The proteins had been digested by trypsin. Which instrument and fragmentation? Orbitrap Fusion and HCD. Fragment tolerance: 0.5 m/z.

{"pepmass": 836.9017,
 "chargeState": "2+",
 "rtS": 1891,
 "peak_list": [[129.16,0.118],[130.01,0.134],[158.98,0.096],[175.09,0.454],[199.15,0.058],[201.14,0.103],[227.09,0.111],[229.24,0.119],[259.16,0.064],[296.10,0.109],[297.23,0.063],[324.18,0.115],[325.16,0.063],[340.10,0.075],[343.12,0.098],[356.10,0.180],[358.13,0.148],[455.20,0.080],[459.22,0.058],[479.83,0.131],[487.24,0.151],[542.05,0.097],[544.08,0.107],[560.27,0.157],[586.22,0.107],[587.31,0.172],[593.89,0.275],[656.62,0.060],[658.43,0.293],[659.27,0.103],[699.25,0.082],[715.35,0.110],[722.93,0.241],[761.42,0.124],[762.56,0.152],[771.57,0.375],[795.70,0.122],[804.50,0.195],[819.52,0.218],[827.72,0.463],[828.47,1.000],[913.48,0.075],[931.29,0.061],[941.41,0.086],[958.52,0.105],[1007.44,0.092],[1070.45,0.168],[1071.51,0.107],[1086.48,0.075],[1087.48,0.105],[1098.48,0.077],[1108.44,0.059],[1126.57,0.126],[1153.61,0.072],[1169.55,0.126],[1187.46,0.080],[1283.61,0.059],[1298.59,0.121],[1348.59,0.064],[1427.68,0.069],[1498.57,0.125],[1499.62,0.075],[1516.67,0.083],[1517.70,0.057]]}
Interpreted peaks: 175.09 -> y1 | 587.31 -> y4 | 958.52 -> y7 | 479.83 -> y7²⁺ | 1087.48 -> y8 | 593.89 -> y9²⁺ | 658.43 -> y10²⁺ | 722.93 -> y11²⁺ | 771.57 -> y12²⁺ | 229.24 -> b2 | 358.13 -> b3 | 487.24 -> b4 | 586.22 -> b5 | 715.35 -> b6 | 1086.48 -> b9 | 1498.57 -> b12 | 699.25 -> y5-NH3 | 941.41 -> y7-NH3 | 1070.45 -> y8-NH3 | 1169.55 -> y9-NH3 | 1298.59 -> y10-NH3 | 1427.68 -> y11-NH3 | 340.10 -> b3-H2O | 201.14 -> a2 | 827.72 -> precursor-H2O²⁺ | 1071.51 -> y8-NH3 iso1 | 1499.62 -> b12 iso1
First choice: MPEEVEELEQQRR [99%]
Modifications: none | Calculated monoisotopic mass: 1671.7886 Da | Error: +0.1 ppm | Explained intensity: 49% | Neutral mass: 1671.789 Da